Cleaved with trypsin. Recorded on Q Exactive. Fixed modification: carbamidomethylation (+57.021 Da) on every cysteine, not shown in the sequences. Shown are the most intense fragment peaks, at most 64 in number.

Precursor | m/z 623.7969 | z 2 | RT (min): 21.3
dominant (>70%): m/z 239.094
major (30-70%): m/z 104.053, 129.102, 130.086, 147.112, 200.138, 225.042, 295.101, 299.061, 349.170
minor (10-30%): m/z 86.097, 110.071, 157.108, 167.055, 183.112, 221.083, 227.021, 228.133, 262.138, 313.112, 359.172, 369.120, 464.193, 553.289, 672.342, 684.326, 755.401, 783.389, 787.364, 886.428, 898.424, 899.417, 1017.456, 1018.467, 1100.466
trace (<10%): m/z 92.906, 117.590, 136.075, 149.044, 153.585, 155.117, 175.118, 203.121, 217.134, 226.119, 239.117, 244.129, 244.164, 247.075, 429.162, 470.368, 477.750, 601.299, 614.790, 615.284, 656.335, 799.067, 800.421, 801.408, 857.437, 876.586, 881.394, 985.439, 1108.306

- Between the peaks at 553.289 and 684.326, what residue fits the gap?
  Here the gap is 131.037, a match for methionine (M) with its residue mass of 131.040.

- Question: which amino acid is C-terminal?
  Lysine, i.e. K.

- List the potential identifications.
  RPPMAMVN[Deamidated]SDK
Chance of being right: 99%

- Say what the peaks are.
  147.112 = y_1+ | 262.138 = y_2+ | 349.170 = y_3+ | 464.193 = y_4+ | 553.289 = b_5+ | 684.326 = b_6+ | 783.389 = b_7+ | 898.424 = b_8+ | 985.439 = b_9+ | 1100.466 = b_10+ | 129.102 = y_1-H2O+ | 130.086 = y_1-NH3+ | 244.129 = y_2-H2O+ | 881.394 = b_8-NH3+ | 656.335 = a_6+ | 755.401 = a_7+ | 614.790 = p-H2O++ | 615.284 = p-NH3++ | 104.053 = imm M